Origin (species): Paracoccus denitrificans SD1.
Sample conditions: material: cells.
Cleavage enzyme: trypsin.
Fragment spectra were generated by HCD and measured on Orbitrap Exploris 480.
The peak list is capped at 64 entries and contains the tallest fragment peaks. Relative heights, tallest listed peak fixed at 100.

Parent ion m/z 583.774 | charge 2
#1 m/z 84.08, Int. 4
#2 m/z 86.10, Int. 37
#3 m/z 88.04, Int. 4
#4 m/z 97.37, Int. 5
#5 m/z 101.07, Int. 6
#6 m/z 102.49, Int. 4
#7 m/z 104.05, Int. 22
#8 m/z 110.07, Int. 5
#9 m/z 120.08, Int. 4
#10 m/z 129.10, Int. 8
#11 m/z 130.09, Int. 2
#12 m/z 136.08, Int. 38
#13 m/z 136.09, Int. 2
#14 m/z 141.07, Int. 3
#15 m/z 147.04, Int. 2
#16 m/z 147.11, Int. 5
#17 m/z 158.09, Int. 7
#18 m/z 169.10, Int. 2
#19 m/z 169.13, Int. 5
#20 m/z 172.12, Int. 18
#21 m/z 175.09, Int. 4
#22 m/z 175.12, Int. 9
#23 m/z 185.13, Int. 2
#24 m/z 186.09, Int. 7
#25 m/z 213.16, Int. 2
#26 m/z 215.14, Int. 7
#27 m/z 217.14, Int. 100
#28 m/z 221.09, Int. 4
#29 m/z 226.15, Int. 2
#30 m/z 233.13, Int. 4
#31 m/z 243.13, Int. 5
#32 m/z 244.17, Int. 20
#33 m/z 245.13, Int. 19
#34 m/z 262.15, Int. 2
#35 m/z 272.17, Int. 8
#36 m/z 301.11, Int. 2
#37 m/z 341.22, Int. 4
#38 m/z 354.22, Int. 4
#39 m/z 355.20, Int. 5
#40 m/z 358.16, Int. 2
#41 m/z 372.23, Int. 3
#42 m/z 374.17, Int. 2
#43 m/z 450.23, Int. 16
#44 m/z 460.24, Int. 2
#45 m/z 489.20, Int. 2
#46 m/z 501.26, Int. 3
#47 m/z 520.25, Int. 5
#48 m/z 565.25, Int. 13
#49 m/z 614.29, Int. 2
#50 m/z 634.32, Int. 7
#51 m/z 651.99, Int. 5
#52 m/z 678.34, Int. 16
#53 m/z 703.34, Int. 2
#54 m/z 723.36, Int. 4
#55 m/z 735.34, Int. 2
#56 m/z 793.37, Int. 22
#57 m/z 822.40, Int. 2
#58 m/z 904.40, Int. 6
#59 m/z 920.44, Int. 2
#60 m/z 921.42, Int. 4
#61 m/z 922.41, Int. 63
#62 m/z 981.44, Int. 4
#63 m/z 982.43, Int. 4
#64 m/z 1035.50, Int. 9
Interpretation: MIEDLDSSTR
How sure: firm, 99%
Molecular formula: C46H79N13O20S | Intensity explained: 61% | Cleavages seen: 7 of 9 | From protein: tRNA dimethylallyltransferase (miaA, A1B964) | Organism: Paracoccus denitrificans | Order not fixed by the main ion series: S7-T9
Assignments:
86.10	immonium L/I
88.04	immonium D
104.05	immonium M
158.09	y1-NH3+
175.12	y1+
215.14	int(IE-CO)
217.14	a2+
243.13	int(IE)
245.13	b2+
358.16	int(IED)
374.17	b3+
450.23	y4+
489.20	b4+
565.25	y5+
678.34	y6+
793.37	y7+
904.40	y8-H2O+
922.41	y8+
1035.50	y9+